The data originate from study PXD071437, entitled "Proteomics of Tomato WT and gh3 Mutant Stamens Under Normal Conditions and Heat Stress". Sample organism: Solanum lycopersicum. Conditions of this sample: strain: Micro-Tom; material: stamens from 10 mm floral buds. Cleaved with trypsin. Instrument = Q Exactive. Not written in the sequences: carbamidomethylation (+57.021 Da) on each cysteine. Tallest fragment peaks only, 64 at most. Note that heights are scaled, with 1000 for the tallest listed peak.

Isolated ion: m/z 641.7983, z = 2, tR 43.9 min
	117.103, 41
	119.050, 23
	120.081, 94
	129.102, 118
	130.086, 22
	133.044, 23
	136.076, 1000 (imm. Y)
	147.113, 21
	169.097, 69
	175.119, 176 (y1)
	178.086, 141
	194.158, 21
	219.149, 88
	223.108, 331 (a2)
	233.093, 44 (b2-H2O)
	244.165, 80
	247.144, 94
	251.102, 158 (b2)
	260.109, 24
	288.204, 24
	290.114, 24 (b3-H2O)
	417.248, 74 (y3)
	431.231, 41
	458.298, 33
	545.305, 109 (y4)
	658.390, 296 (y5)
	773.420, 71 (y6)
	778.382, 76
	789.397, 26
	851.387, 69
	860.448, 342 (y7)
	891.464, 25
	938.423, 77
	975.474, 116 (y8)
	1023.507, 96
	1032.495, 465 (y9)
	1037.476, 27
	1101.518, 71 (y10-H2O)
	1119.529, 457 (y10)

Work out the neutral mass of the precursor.
It is 1281.582 Da, since (m/z − 1.00728) × 2 gives that value.

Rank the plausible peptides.
YSGDSDLQLER, 99%

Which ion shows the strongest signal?
Ion: imm. Y. m/z: 136.076. Corresponds to the immonium ion of tyrosine.

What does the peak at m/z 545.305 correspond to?
m/z: 545.305 | Ion: y4 | Description: the last 4 residues (QLER), charge 1+